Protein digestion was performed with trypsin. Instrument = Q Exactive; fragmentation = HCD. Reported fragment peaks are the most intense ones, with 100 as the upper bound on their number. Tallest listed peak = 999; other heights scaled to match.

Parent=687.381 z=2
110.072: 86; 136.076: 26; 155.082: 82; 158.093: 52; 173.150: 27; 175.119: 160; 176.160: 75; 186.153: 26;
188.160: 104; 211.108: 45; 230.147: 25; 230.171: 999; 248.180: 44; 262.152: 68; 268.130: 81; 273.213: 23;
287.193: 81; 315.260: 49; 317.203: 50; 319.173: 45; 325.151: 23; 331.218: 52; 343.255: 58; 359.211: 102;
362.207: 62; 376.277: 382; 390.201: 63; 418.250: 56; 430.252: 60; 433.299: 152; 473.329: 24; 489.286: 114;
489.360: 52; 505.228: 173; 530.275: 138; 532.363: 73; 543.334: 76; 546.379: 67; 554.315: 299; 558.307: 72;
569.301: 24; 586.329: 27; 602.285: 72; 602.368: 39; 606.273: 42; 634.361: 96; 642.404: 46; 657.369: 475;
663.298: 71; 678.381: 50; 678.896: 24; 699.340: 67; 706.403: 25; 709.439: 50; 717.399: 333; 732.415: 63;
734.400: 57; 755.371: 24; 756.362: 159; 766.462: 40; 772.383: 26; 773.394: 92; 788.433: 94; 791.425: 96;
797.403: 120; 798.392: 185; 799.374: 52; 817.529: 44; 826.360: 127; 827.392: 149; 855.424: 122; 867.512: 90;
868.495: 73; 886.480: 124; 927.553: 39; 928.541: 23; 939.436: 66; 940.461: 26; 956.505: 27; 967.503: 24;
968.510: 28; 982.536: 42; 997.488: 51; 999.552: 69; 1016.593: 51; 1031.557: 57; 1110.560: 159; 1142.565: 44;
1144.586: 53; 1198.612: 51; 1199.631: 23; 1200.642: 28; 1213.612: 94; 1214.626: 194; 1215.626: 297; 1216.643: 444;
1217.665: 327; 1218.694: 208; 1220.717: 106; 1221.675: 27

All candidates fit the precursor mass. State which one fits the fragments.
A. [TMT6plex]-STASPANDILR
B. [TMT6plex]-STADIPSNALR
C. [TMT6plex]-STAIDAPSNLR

C.

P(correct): 99%
Matched peaks: {"y1-NH3": 158.093, "y1": 175.119, "cleaved tag": 230.171, "b1": 317.203, "b2": 418.250, "b3": 489.286, "y5-NH3": 569.301, "y5": 586.329, "b4": 602.368, "y6": 657.369, "precursor-H2O++": 678.381, "b5": 717.399, "y7-NH3": 755.371, "y7": 772.383, "b6": 788.433, "y9": 956.505, "b10": 1199.631, "b10 isotope": 1200.642}